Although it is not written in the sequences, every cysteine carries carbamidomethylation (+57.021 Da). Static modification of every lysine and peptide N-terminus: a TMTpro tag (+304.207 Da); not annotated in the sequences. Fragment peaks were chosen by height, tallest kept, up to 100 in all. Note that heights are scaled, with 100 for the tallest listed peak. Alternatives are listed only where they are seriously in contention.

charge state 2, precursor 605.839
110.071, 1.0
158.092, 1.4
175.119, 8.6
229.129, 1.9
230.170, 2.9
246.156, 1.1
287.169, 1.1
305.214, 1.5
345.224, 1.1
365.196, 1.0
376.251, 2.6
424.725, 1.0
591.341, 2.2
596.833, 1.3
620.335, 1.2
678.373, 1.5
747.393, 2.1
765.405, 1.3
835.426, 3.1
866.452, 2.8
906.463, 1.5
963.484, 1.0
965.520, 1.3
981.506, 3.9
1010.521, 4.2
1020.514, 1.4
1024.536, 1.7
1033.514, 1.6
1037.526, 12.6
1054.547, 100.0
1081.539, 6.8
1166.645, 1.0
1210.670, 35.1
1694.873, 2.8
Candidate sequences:
1. ASQSSTVAR	very high
Molecular formula: C43[13C]7H88N14[15N]2O18 | Matched intensity: 32% | Backbone bonds with an ion: 7 of 8 | Source protein: Interleukin-1 receptor-associated kinase 1 (Irak1, Q62406) | Residues: 372-380 | Species: Mus musculus | Neutral mass: 1209.663 Da
Peak labels: 1210.670 prec, 175.119 y1, 835.426 y8, 866.452 b6, 376.251 b1, 591.341 b3, 747.393 b5-H2O, 229.129 y2-NH3, 678.373 b4, 305.214 tag ion, 158.092 y1-NH3, 765.405 b5, 596.833 prec-H2O++, 965.520 b7, 620.335 y6, 246.156 y2, 345.224 y3

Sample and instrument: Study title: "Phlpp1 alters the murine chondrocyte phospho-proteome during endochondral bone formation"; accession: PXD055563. The sample analysed here came from Mus musculus. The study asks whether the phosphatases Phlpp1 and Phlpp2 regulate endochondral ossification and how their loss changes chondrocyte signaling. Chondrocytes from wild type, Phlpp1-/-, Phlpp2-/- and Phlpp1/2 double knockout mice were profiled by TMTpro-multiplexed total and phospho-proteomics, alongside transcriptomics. Sample conditions: material: chondrocytes; extract: total protein (unenriched); fraction: 06. Digestion enzyme: trypsin. The instrument in this experiment was Orbitrap Fusion Lumos.